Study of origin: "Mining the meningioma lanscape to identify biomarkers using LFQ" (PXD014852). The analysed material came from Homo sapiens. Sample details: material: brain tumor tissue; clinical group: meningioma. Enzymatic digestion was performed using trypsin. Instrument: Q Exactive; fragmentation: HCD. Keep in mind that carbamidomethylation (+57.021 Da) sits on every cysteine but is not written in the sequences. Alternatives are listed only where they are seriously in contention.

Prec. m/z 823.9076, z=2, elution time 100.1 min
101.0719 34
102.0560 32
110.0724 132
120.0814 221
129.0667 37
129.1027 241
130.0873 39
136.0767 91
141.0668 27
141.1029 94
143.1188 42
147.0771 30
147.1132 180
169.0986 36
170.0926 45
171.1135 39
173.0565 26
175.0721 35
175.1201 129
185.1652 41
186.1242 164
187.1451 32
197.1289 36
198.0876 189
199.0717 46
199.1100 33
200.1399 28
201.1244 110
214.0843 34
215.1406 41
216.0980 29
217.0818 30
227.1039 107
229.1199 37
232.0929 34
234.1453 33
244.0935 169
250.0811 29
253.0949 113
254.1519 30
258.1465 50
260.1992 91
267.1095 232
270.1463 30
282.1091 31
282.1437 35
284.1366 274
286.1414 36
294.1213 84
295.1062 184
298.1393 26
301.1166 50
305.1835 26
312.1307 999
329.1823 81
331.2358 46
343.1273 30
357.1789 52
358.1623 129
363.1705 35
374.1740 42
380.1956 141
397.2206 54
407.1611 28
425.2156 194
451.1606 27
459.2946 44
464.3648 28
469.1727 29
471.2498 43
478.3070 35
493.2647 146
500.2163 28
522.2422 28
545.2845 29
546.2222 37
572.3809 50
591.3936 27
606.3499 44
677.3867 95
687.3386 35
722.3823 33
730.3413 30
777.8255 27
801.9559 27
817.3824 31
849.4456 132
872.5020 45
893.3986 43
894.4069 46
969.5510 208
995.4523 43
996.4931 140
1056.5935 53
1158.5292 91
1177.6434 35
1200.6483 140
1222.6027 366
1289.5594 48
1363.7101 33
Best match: [+26.0157]-NGNLPEFGDAISTASK [probable, 90%]
Precursor error: +3.6 ppm; Explained intensity: 53%; Protein match: Talin-1 (TLN1, Q9Y490); Residues: 1416-1431
Peak identities:
b3	312.1307
y12	1222.6027
a3	284.1366
y1-H2O	129.1027
imm(F)	120.0814
b4	425.2156
b2	198.0876
b3-NH3	295.1062
y1	147.1132
GDA internal	244.0935
y5	493.2647
y10	996.4931
y9	849.4456
IS internal	201.1244
PE internal	227.1039
y7	677.3867
b3-H2O	294.1213
a4	397.2206
GDAI internal	357.1789
a2	170.0926
y6	606.3499
PEF internal	374.1740
y1-NH3	130.0873
PEFGD internal	546.2222
PE-CO internal	199.1100
y2	234.1453
imm(E)	102.0560
b1	141.0668
y3	305.1835
GD internal	173.0565